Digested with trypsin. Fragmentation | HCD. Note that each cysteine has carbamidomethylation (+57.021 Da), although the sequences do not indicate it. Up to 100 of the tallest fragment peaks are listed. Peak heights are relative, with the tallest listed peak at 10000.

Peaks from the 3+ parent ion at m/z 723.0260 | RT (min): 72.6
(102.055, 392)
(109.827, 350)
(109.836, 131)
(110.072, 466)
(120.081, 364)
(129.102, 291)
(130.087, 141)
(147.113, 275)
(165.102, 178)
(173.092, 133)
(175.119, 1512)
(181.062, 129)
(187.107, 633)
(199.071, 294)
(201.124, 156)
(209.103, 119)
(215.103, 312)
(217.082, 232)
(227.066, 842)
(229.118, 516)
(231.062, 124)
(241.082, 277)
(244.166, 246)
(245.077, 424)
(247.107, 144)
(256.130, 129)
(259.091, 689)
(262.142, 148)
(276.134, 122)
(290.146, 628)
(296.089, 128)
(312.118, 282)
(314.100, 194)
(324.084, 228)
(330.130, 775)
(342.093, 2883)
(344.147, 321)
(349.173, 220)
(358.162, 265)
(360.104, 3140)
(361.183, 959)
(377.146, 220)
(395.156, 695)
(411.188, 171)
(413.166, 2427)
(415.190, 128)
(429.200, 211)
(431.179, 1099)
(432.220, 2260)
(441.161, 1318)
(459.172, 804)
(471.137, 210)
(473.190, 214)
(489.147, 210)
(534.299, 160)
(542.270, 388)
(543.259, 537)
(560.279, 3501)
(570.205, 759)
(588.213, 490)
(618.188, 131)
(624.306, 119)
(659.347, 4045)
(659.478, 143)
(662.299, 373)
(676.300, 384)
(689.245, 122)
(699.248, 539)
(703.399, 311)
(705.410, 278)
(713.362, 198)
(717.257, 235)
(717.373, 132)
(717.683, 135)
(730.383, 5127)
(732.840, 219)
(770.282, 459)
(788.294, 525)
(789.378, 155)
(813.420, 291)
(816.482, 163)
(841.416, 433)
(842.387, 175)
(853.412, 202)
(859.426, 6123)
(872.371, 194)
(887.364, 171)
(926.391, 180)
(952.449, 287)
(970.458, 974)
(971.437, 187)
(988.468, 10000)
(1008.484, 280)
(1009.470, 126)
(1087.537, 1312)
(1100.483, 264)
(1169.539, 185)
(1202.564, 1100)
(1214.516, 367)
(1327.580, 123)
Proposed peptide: LDNEREDLDNHLIQISDK
Confidence in the match: fairly high
Formula: C90H147N27O35
Monoisotopic mass: 2166.0553 Da
Precursor error: +0.4 ppm
Cleavages seen: 11 of 17
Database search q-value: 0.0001
Precursor neutral mass: 2166.056 Da
Stretches of unproven order: L1-D2, N3-D7, L8-D9
Fragment assignments: immonium E (102.055), immonium H (110.072), y1-H2O (129.102), y1-NH3 (130.087), y1 (147.113), a2 (201.124), b2 (229.118), y2 (262.142), y3 (349.173), y9++ (534.299), b11++ (676.300), y6 (703.399), b12++ (732.840), b13++ (789.378), y7 (816.482), b14++ (853.412), b7 (872.371), b9 (1100.483), b10 (1214.516)
Probably co-isolated: EDDVEEAVQAADR, 2+, precursor 723.82. Ions: y1 (175.119), b2 (245.077), y2 (290.146), b3 (360.104), y3 (361.183), y4 (432.220), b4 (459.172), y5 (560.279), b5 (588.213), y6 (659.347), b6 (717.257), y7 (730.383), b7 (788.294), y8 (859.426), b8 (887.364), y9 (988.468), y10 (1087.537), y11 (1202.564)